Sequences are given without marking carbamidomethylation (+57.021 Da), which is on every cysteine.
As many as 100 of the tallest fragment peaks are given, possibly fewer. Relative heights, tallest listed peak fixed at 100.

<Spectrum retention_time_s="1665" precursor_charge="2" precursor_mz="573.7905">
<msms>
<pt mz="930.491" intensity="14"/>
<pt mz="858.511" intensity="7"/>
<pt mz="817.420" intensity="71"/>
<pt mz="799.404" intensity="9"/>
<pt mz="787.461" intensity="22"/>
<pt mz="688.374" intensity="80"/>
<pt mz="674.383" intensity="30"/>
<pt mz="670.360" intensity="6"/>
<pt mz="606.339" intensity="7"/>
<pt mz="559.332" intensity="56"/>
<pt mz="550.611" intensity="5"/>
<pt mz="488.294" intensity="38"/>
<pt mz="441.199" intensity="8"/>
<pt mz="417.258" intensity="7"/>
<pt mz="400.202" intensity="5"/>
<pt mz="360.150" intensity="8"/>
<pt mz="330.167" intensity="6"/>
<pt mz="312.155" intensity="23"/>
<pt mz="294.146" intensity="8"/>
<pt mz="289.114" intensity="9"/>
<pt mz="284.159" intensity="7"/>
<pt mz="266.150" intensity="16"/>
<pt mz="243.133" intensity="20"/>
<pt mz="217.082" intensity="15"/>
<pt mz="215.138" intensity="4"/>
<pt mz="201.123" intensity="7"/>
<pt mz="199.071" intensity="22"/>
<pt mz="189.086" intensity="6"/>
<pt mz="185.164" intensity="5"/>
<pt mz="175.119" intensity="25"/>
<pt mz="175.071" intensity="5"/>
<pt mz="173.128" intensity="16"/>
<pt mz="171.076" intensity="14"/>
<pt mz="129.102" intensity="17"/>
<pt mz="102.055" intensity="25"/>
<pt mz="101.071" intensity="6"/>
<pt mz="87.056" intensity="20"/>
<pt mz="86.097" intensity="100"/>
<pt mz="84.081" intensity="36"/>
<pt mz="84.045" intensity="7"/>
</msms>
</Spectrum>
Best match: ESLEEAAK[+114.0429]R
ID confidence: high
Modified residues: a diglycine remnant of ubiquitin on K8
Precursor error: -1.1 ppm
Share of listed intensity explained: 72%
Bond coverage: 7 of 8
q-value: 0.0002
Observed mass: 1145.566 Da
Order taken from the database: E1-S2
Fragment matches: immonium L/I 86.097, y5 688.374, y6 817.420, y4 559.332, y3 488.294, a1 102.055, y1 175.119, b3-H2O 312.155, b2-H2O 199.071, internal LE 243.133, internal SL-CO 173.128, b2 217.082, y7 930.491, y6-H2O 799.404, b4-H2O 441.199, immonium E-H2O 84.045, internal SL 201.123, y2 417.258, y5-H2O 670.360, b3 330.167, a2 189.086, y6-H2O^2 400.202, internal LE-CO 215.138

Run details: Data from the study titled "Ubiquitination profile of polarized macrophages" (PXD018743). The sample comes from Mus musculus. Conditions of this sample: material: macrophages; treatment: interleukin-4; extract: K-ε-GG ubiquitin remnant peptide enrichment. Cleavage enzyme: trypsin. Instrument: Q Exactive (fragmentation by HCD).